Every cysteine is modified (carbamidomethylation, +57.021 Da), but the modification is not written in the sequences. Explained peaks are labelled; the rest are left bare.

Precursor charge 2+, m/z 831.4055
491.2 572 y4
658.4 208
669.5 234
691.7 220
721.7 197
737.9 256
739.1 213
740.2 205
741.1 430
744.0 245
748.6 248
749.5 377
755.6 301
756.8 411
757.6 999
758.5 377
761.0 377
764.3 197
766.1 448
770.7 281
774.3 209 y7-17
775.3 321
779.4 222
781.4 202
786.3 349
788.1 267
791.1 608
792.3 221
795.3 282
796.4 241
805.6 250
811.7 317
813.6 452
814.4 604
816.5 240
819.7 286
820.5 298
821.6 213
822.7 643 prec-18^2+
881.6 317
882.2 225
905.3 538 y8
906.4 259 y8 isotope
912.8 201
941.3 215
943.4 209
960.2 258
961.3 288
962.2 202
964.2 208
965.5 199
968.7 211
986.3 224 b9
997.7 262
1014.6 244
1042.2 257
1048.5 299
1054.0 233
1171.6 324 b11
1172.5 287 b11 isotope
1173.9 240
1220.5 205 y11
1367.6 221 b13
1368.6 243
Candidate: SIQISDINDNAPVFE
Match confidence: 0.90
Modifications: none
Calculated mass: 1660.7944 Da
Precursor error: +1.2 ppm
Backbone bonds with an ion: 5 of 14
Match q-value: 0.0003
Protein: Protocadherin-12 (PCDH12, Q9NPG4)
Taxon: Homo sapiens
Peptide ends: one end was not made by the enzyme

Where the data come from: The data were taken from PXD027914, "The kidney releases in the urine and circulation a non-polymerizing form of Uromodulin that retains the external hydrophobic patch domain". The specimen is from Homo sapiens. The sample: method: Orbitrap Fusion Lumos, chymotrypsin digest, CID. Protein cleavage by chymotrypsin. MS2 fragmentation method: CID. Fragments were measured at unit resolution, so match them within 0.5 m/z.